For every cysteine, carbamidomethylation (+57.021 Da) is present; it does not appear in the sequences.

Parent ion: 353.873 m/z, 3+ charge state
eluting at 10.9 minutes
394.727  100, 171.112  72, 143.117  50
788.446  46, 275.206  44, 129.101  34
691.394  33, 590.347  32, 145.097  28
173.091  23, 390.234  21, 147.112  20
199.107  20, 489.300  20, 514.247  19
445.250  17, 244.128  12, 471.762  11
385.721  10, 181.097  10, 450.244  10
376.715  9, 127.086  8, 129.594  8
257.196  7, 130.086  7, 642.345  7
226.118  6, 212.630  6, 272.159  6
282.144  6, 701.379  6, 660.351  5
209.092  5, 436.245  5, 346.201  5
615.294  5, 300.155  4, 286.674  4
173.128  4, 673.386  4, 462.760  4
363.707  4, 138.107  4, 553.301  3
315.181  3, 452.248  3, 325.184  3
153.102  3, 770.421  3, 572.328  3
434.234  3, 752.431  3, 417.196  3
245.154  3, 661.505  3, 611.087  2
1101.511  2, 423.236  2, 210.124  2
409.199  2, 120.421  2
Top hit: VATPTTVDKK
Conf.: 99%
Mods: none
Chemical formula: C46H82N12O16
Matched intensity: 86%
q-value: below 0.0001
Protein match: Nucleolin homolog 1 (nucl-1, O45181)
Position in protein: 345-354
Protein's organism: Caenorhabditis elegans
Neutral mass: 1058.597 Da
Order not shown by the fragments: V1-A2
Peak labels: 129.101 [y1-H2O], 129.594 [y2-NH3^2], 130.086 [y1-NH3], 138.107 [y2^2], 143.117 [a2], 145.097 [int. AT-CO], 147.112 [y1], 153.102 [b2-H2O], 171.112 [b2], 173.091 [int. AT], 181.097 [int. TP-H2O], 199.107 [int. TP], 244.128 [int. DK], 245.154 [y4^2], 257.196 [y2-H2O], 272.159 [b3], 275.206 [y2], 282.144 [int. TPT-H2O], 286.674 [y5-H2O^2], 300.155 [int. TPT], 346.201 [y6^2], 385.721 [y7-H2O^2], 390.234 [y3], 394.727 [y7^2], 417.196 [int. TTVD], 436.245 [y8-H2O^2], 445.250 [y8^2], 452.248 [b5-H2O], 471.762 [y9-H2O^2], 489.300 [y4], 514.247 [int. PTTVD], 590.347 [y5], 642.345 [int. PTTVDK], 673.386 [y6-H2O], 691.394 [y6], 788.446 [y7]

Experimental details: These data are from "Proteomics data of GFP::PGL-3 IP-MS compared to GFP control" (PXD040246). Organism(s): Caenorhabditis elegans. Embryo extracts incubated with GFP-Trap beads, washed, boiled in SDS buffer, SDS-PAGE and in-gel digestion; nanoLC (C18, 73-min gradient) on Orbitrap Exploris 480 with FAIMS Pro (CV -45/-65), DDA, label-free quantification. The proteins underwent trypsin digestion. Acquisition: HCD on Orbitrap Exploris 480.